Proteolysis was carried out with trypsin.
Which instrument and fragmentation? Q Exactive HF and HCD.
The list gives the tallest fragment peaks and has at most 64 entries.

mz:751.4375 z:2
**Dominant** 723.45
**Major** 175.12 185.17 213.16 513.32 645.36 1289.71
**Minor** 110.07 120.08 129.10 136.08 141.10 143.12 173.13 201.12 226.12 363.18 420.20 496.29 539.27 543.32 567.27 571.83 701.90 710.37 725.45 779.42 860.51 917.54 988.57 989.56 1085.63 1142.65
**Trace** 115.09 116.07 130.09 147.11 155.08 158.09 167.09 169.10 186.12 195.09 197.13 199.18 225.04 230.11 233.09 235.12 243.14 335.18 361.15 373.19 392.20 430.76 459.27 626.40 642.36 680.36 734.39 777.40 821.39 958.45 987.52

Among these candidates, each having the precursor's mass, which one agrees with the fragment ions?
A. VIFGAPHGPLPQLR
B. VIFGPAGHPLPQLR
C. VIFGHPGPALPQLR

Select B (VIFGPAGHPLPQLR). b and y ions matched to peaks: 16 for A, 20 for B and 12 for C.

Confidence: almost certain, 99%
Ions assigned:
y1 175.12
y4 513.32
y5 626.40
y6 723.45
y7 860.51
y7²⁺ 430.76
y8 917.54
y8²⁺ 459.27
y9 988.57
y10 1085.63
y10²⁺ 543.32
y11 1142.65
y11²⁺ 571.83
y12 1289.71
y12²⁺ 645.36
y13²⁺ 701.90
b2 213.16
b7 642.36
b8 779.42
b10 989.56
y1-NH3 158.09
b5-H2O 496.29
a2 185.17
internal-PA-CO 141.10
internal-GP 155.08
internal-GH-CO 167.09
internal-PA 169.10
internal-GH 195.09
internal-PQ 226.12
internal-HP 235.12
internal-PAGH 363.18
internal-FGPA 373.19
immonium H 110.07
immonium F 120.08